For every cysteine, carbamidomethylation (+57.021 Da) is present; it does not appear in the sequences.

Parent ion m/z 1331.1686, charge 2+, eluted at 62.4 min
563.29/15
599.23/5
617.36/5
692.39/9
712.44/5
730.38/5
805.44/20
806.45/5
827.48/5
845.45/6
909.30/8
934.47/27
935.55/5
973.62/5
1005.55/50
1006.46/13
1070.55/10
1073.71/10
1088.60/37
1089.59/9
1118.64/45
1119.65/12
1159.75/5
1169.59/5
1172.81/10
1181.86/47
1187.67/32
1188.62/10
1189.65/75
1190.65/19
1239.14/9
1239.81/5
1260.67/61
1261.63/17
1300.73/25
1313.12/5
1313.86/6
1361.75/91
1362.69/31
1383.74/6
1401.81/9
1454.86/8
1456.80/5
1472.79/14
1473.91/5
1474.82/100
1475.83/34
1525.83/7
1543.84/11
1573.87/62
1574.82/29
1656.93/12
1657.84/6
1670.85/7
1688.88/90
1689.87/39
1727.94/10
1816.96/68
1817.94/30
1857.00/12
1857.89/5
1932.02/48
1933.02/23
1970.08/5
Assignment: ALDSETLDKDVLTAALAELEAEMGR (prob. 99%)
PTMs: none
Monoisotopic mass: 2660.3215 Da
Mass error: +0.4 ppm
Matched intensity: 99%
Observed mass: 2660.323 Da
Order not fixed by the main ion series: A1-L2, S4-E5, A21-R25
Labelled peaks: {"563.29": "y5", "599.23": "b6-H2O", "617.36": "b6", "692.39": "y6", "712.44": "b7-H2O", "730.38": "b7", "805.44": "y7", "806.45": "y7 iso1", "827.48": "b8-H2O", "845.45": "b8", "909.30": "y17++", "934.47": "y8", "935.55": "y8 iso1", "973.62": "b9", "1005.55": "y9", "1006.46": "y9 iso1", "1070.55": "b10-H2O", "1073.71": "y20++", "1088.60": "b10", "1089.59": "b10 iso1", "1118.64": "y10", "1119.65": "y10 iso1", "1159.75": "a11", "1169.59": "b11-H2O", "1172.81": "y22-H2O++", "1181.86": "y22++", "1187.67": "b11", "1188.62": "b11 iso1", "1189.65": "y11", "1190.65": "y11 iso1", "1239.14": "y23++", "1260.67": "y12", "1261.63": "y12 iso1", "1300.73": "b12", "1361.75": "y13", "1362.69": "y13 iso1", "1383.74": "b13-H2O", "1401.81": "b13", "1454.86": "b14-H2O", "1456.80": "y14-H2O", "1472.79": "b14", "1473.91": "b14 iso1", "1474.82": "y14", "1475.83": "y14 iso1", "1525.83": "b15-H2O", "1543.84": "b15", "1573.87": "y15", "1574.82": "y15 iso1", "1656.93": "b16", "1657.84": "b16 iso1", "1670.85": "y16-H2O", "1688.88": "y16", "1689.87": "y16 iso1", "1727.94": "b17", "1816.96": "y17", "1817.94": "y17 iso1", "1857.00": "b18", "1857.89": "b18 iso1", "1932.02": "y18", "1933.02": "y18 iso1", "1970.08": "b19"}

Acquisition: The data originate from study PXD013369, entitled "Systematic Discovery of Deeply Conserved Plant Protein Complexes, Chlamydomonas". Organism: Chlamydomonas reinhardtii. Experimental condition: run type: fraction series; material: whole cells; fraction: 50. Enzymatic digestion was performed using trypsin. Fragmentation type: CID. Fragment m/z values are accurate only to about 0.5.